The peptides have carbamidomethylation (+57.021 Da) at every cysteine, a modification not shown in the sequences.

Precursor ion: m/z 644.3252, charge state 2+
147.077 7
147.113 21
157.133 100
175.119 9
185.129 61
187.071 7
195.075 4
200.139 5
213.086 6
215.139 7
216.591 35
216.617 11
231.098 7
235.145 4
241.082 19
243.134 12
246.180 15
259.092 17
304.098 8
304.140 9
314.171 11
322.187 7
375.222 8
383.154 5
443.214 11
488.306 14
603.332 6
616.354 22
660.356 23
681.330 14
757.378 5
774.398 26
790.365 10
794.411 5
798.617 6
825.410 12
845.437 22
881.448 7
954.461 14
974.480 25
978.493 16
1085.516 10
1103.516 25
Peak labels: 147.113 is y1+; 246.180 is y2+; 375.222 is y3+; 488.306 is y4+; 603.332 is y5+; 660.356 is y6+; 774.398 is y7+; 845.437 is y8+; 974.480 is y9+; 1103.516 is y10+; 185.129 is b2+; 314.171 is b3+; 443.214 is b4+; 757.378 is y7-NH3+; 1085.516 is y10-H2O+; 157.133 is a2+; 215.139 is LE-CO internal; 231.098 is EE-CO internal; 241.082 is EE-H2O internal; 243.134 is LE internal; 259.092 is EE internal
Top hit: ALEEANGDLEVK - 99%
Elemental formula: C54H90N14O22
Precursor mass error: +0.3 ppm
Matched intensity: 67%
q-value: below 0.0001
Observed mass: 1286.636 Da
Order not fixed by the main ion series: A1-L2
Likely co-fragmented peptide: LRGPSGAGEEPSLSQYQR [z=3] - 175.119 is y1+; 681.330 is y5+; 794.411 is y6+; 881.448 is y7+; 954.461 is b10+; 978.493 is y8+

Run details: Sample source (organism): Bos taurus. The sample: material: anterior pituitary; treatment: high plane of nutrition; time: 21 weeks of age. Proteolysis was carried out with trypsin. Fragmentation: HCD; instrument: Q Exactive HF.